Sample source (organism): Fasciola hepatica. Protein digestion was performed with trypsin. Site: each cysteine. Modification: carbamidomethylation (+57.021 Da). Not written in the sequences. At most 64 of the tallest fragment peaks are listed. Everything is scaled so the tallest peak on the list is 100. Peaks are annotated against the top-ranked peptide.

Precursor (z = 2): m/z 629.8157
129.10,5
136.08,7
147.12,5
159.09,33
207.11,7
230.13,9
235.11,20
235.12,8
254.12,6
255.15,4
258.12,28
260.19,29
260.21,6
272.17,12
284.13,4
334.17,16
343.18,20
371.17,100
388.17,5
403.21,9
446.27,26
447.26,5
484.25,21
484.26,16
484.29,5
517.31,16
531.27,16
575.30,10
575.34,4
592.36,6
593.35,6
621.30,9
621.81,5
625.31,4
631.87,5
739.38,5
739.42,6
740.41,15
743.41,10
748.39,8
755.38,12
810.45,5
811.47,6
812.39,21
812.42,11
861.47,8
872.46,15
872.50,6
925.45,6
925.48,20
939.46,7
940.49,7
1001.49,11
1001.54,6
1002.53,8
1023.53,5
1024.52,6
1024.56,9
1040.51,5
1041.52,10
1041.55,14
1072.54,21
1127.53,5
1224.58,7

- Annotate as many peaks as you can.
  159.09,imm(W)
258.12,b2+
1072.54,y9+
531.27,y4+
872.46,y7+
272.17,y2+
1001.49,y8+
743.41,y6+
230.13,a2+
403.21,y3+
621.30,parent-NH3++
255.15,y2-NH3+

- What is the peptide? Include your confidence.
  1. WAEELVQMPR 0.99

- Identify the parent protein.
  Golgi-associated plant pathogenesis protein 1 (D915_007597, A0A2H1C4H4), residues 278 to 287.

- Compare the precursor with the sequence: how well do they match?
  Against the calculated m/z of 629.8161, the error is -0.6 ppm.

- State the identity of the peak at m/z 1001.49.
  The peak at m/z 1001.49 is the ion y8+, which here means the last 8 residues (EELVQMPR), charge 1+.

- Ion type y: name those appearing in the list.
  y2, y3, y4, y6, y7, y8 and y9.